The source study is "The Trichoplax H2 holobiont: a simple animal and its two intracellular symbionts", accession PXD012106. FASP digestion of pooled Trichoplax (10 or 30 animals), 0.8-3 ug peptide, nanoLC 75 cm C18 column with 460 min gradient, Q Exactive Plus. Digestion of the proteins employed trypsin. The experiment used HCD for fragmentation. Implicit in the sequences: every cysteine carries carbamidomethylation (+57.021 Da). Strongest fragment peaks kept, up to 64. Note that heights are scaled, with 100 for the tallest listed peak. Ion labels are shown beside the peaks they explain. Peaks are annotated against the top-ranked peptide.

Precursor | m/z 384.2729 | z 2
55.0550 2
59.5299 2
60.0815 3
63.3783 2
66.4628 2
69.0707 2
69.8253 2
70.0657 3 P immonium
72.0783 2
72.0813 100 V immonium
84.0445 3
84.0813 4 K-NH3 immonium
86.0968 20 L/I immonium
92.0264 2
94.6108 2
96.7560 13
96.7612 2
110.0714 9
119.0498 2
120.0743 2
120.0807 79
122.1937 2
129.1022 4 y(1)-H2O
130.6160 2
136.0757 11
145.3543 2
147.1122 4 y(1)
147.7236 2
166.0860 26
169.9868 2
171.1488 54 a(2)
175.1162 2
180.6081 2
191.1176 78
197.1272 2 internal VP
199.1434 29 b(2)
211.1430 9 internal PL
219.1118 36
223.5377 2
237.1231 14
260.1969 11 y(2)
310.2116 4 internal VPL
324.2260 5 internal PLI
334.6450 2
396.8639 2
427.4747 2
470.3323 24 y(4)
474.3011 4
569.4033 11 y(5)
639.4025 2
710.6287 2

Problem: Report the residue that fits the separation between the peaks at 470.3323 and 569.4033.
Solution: The two peaks differ by 99.0710; this matches valine (V), residue mass 99.0684.

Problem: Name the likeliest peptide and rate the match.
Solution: VVVPLIK 85%; else none of these 15%